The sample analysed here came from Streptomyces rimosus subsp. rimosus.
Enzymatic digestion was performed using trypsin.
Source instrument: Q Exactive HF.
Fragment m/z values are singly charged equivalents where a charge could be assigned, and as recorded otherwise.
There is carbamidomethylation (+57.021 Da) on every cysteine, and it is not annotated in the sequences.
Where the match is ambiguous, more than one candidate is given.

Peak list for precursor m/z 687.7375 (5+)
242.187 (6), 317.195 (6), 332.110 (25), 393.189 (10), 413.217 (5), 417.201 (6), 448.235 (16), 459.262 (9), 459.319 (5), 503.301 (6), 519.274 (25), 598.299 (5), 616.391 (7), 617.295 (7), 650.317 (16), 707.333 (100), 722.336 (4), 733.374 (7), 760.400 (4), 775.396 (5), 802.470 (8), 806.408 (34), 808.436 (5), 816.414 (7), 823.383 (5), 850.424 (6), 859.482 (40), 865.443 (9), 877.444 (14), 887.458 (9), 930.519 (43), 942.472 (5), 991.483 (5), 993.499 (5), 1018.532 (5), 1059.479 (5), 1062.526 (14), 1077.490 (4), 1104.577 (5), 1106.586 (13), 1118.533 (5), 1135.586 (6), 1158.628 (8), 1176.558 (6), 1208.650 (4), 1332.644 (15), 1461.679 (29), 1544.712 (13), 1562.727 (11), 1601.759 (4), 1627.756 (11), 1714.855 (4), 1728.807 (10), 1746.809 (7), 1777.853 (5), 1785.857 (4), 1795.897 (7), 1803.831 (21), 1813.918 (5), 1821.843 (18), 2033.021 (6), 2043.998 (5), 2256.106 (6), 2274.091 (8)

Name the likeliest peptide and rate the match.
TPGHPEYGHTVGVETTTGPLGQGVANAVGMAMAAR
Estimated confidence: very high, 99%

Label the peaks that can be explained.
- y3, 317.195
- y4, 448.235
- y5, 519.274
- y6, 650.317
- y7, 707.333
- y8, 806.408
- y9, 877.444
- y10, 991.483
- y11, 1062.526
- b4, 393.189
- b10, 1077.490
- b11, 1176.558
- b12(2+), 617.295
- b13, 1332.644
- b14, 1461.679
- b15, 1562.727
- b18, 1821.843
- b23, 2274.091
- b10-18, 1059.479
- b14-18(2+), 722.336
- b15-18, 1544.712
- b16-18(2+), 823.383
- b17-18, 1746.809
- b18-18, 1803.831
- b23-18, 2256.106

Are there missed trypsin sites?
None.

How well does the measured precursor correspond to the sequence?
+0.1 ppm, based on a calculated m/z of 687.7374.